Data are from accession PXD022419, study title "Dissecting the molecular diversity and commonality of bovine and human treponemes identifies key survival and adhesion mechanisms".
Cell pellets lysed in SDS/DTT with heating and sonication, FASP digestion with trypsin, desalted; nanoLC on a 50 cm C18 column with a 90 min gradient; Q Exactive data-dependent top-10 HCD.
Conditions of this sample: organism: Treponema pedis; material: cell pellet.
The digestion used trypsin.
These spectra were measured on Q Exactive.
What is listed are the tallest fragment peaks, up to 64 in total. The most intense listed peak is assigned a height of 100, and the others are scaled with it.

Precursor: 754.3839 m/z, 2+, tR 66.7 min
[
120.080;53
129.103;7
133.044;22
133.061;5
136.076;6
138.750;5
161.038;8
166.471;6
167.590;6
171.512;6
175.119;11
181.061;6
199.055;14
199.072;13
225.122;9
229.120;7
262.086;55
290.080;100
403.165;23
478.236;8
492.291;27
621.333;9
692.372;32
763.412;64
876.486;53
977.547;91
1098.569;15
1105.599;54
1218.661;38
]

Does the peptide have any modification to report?
Yes, record carbamidomethylation on C1.

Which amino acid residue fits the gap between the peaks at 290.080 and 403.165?
The step is 113.085; leucine or isoleucine (L/I) has residue mass 113.084 and matches it.

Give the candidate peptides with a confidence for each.
C[+57.0215]ELQTLAAEFGLR
Est. probability: 0.99

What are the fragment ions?
F immonium at 120.080 | a1 at 133.044 | y1 at 175.119 | a2 at 262.086 | b2 at 290.080 | b3 at 403.165 | y4 at 492.291 | y5 at 621.333 | y6 at 692.372 | y7 at 763.412 | y8 at 876.486 | y9 at 977.547 | y10 at 1105.599 | y11 at 1218.661

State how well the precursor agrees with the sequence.
m/z (calc) = 754.3823; error = +2.1 ppm.

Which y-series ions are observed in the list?
y1, y4, y5, y6, y7, y8, y9, y10 and y11.